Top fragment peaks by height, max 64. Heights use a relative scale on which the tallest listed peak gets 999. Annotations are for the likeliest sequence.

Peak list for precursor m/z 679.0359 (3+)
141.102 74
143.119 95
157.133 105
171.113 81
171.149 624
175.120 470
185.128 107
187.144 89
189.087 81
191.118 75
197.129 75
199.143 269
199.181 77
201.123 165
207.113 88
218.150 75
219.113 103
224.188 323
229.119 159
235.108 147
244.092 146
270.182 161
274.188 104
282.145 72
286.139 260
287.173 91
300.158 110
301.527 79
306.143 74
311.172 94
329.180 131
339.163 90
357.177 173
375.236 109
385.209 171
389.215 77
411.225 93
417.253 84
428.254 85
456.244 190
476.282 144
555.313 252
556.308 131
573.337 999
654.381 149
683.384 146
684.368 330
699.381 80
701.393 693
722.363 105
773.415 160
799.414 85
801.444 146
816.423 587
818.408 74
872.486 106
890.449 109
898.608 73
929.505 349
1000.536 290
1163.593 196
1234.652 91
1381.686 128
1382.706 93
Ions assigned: {"y1": 175.12, "y2": 274.19, "y3": 375.24, "y4": 476.28, "y5": 573.34, "y5(2+)": 287.17, "y6": 701.39, "y7": 816.42, "y8": 929.51, "y9": 1000.54, "y10": 1163.59, "y11": 1234.65, "b2": 199.14, "b3": 270.18, "b4": 385.21, "b6": 555.31, "b7": 654.38, "b8": 801.44, "b9": 872.49, "y5-NH3": 556.31, "y6-H2O": 683.38, "y6-NH3": 684.37, "y8-H2O(2+)": 456.24, "a2": 171.15, "int VA-CO": 143.12, "int AL-CO": 157.13, "int VA": 171.11, "int AL": 185.13, "int FA-CO": 191.12, "int TV": 201.12, "int AY-CO": 207.11, "int FA": 219.11, "int LD": 229.12, "int AY": 235.11, "int DQ": 244.09, "int VAD": 286.14, "int AYA": 306.14, "int LDQ": 357.18}
Candidate: VVADGLVFAYALDQPTTVR (firm, 99%)
Monoisotopic mass: 2034.0786 Da; Order not shown by the fragments: G5-L6

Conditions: Biological source: Streptomyces peucetius subsp. caesius. Proteins were proteolysed with trypsin. Mass spectrometer: Q Exactive HF. Fragmentation method: HCD.